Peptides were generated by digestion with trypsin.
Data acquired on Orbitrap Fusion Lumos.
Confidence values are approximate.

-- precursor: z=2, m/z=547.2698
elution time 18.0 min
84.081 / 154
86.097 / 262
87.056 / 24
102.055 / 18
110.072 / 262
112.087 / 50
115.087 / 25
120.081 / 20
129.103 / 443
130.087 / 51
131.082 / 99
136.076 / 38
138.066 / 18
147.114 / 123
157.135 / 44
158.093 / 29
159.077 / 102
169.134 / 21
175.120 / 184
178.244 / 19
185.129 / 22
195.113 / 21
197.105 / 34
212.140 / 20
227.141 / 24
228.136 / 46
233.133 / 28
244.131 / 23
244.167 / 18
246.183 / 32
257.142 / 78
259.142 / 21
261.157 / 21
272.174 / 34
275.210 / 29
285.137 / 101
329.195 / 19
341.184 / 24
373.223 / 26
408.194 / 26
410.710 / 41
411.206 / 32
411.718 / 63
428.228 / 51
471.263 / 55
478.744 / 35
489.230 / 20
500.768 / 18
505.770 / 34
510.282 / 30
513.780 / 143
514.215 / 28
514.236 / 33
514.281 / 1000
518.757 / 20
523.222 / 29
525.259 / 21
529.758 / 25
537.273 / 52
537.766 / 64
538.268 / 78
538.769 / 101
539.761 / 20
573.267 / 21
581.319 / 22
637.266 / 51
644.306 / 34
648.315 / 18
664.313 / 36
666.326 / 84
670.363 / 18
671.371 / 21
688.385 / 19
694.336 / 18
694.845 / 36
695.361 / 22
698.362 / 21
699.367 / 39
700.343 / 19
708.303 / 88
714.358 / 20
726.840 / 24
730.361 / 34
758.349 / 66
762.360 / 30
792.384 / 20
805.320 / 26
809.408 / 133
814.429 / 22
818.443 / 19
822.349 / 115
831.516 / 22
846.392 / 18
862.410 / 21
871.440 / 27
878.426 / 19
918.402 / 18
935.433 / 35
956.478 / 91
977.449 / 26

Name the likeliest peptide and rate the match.
HFNNAHTPR - 99%

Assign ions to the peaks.
m/z 110.072: H immonium
m/z 175.120: y1+
m/z 809.408: y7+
m/z 538.769: parent-H2O++ M+1
m/z 285.137: b2+
m/z 956.478: y8+
m/z 257.142: a2+
m/z 538.268: parent-H2O++
m/z 112.087: R-NH3 immonium
m/z 478.744: y8++
m/z 272.174: y2+
m/z 510.282: y4+
m/z 158.093: y1-NH3+
m/z 373.223: y3+
m/z 87.056: N immonium
m/z 695.361: y6+
m/z 581.319: y5+
m/z 120.081: F immonium
m/z 792.384: y7-NH3+

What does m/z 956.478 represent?
m/z 956.478, ion y8+, the last 8 residues (FNNAHTPR), charge 1+.

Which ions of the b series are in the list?
b2.

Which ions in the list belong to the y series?
y1, y2, y3, y4, y5, y6, y7 and y8.

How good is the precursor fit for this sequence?
The theoretical value, m/z 547.2679, yields a relative error of +3.4 ppm.